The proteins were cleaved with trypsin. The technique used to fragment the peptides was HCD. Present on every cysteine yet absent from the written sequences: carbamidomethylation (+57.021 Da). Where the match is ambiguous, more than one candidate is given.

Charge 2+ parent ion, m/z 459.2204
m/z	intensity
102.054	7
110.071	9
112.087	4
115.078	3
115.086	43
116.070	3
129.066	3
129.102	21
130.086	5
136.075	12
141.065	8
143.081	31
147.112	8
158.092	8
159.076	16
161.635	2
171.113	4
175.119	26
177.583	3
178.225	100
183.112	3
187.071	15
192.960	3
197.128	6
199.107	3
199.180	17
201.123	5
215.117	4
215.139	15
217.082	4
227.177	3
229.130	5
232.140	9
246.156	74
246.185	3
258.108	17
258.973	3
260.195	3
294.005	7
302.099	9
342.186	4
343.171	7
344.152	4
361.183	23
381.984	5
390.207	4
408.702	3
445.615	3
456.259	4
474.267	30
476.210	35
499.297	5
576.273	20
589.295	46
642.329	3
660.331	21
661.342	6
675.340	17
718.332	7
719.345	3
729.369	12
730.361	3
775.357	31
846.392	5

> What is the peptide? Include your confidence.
{"AADADLDAR": "firm"}

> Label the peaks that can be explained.
112.087 Imm-R-NH3, 115.086 a2, 143.081 b2, 158.092 y1-NH3, 159.076 internal AD-CO, 175.119 y1, 187.071 internal AD, 229.130 y2-NH3, 246.156 y2, 258.108 b3, 302.099 internal DAD, 343.171 y3-H2O, 361.183 y3, 456.259 y4-H2O, 474.267 y4, 589.295 y5, 660.331 y6, 775.357 y7, 846.392 y8

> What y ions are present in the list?
y1, y2, y3, y4, y5, y6, y7 and y8.

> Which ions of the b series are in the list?
b2 and b3.

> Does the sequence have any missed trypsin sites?
Missed cleavages: none.